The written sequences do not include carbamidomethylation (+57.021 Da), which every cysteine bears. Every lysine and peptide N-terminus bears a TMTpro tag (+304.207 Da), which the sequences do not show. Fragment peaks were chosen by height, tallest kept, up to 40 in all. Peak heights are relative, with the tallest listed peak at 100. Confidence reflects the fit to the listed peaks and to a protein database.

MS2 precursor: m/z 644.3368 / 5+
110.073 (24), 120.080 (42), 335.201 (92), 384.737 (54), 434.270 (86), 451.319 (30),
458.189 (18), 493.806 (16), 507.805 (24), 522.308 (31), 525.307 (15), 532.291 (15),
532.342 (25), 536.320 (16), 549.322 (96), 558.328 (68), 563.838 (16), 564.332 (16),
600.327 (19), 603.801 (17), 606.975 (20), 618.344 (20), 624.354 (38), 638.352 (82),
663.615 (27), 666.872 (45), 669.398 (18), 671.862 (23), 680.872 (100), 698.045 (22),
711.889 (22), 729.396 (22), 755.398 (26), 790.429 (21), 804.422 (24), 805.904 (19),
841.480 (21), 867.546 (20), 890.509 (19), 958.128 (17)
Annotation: [(120.080, "imm(F)"), (451.319, "y1"), (522.308, "b7^2"), (525.307, "y6^2"), (618.344, "y7^2"), (638.352, "b9^2"), (711.889, "b10^2"), (804.422, "b12^2"), (805.904, "y10^2")]
Candidate peptides:
- AATLRPETMFGQTNCWVRPDMK (0.90)
Formula: C128[13C]14H227N35[15N]4O39S3 | Theoretical neutral mass: 3216.6492 Da | Precursor mass error: -0.5 ppm | Intensity explained: 21% | Backbone bonds with an ion: 7 of 21 | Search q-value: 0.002 | From protein: Leucine--tRNA ligase, cytoplasmic (LARS1, Q9P2J5) | Protein positions: 291-312 | Organism: Homo sapiens | Measured neutral mass: 3216.648 Da | Peptide ends: one end was not made by the enzyme

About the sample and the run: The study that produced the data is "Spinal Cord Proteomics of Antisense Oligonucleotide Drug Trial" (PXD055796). Taxon: Homo sapiens. The peptides come from proteins digested with trypsin. Data were collected with HCD fragmentation on Orbitrap Astral.